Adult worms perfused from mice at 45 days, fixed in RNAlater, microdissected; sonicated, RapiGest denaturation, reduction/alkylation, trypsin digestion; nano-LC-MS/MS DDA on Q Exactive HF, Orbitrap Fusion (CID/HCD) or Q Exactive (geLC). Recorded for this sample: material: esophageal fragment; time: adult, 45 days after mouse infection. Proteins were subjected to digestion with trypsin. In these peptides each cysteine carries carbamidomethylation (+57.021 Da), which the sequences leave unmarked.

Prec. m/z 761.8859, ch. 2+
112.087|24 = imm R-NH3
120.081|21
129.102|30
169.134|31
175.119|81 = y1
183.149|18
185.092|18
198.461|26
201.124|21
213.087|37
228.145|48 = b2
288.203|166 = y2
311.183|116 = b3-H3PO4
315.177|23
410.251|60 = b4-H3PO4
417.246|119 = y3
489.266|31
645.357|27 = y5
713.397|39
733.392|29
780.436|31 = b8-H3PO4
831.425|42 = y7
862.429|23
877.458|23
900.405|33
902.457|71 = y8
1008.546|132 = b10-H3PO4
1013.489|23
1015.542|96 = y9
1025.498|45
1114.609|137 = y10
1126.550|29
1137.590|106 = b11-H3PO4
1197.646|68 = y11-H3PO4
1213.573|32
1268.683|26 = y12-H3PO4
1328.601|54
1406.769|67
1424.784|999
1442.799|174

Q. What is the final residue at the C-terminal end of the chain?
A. Arginine, written R.

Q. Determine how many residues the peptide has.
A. Its length is 13 residues.

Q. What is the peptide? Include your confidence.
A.
1) RAT(ph)VLAGELDELR (confidence 0.99)

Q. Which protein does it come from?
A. Paramyosin (A0A3Q0KIP4), residues 1663 to 1675; number of other genes with the same peptide: 2.

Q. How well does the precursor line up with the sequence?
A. Using the theoretical m/z of 761.8849, one obtains an error of +1.3 ppm.

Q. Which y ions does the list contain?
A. y1, y2, y3, y5, y7, y8, y9 and y10.

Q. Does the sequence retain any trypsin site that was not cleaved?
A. 1: after R1.